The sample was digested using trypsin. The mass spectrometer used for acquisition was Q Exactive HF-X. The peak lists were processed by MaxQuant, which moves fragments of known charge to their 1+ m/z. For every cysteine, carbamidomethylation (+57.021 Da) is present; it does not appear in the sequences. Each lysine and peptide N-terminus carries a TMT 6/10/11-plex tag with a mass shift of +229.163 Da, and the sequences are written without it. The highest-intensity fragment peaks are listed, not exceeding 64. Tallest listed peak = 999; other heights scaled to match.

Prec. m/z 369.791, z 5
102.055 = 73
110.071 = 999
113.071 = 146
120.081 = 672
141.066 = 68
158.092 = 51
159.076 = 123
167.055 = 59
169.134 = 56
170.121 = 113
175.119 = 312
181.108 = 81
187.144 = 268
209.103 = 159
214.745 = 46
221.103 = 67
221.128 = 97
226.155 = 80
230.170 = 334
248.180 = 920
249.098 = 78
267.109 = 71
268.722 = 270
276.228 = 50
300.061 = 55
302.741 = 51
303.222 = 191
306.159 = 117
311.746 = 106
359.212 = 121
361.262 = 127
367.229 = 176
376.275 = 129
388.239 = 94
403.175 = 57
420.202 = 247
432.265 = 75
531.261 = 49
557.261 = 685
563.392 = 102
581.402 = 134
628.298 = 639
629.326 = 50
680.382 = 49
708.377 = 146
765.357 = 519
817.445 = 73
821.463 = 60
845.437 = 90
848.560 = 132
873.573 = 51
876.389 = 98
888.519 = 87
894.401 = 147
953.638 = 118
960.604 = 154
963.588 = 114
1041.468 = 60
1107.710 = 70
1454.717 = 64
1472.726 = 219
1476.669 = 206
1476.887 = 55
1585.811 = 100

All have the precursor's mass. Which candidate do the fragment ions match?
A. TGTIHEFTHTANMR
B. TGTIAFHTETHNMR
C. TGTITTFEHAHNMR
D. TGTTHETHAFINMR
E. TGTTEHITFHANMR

Answer: C (TGTITTFEHAHNMR). Tally of matched b and y ions: 4 for A, 5 for B, 9 for C, 5 for D and 5 for E.

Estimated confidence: confident, 99%
Fragment ions: immonium H at 110.071; y4 at 557.261; immonium F at 120.081; y5 at 628.298; y6 at 765.357; whole tag at 230.170; y1 at 175.119; y3 at 420.202; a1 at 303.222; int HA at 209.103; y7 at 894.401; int GT at 159.076; y2 at 306.159; y7-H2O at 876.389; b2 at 388.239; int HA-CO at 181.108; int EH-H2O at 249.098; immonium E at 102.055; int EH at 267.109; int GT-H2O at 141.066; y8 at 1041.468; y3-NH3 at 403.175; y1-NH3 at 158.092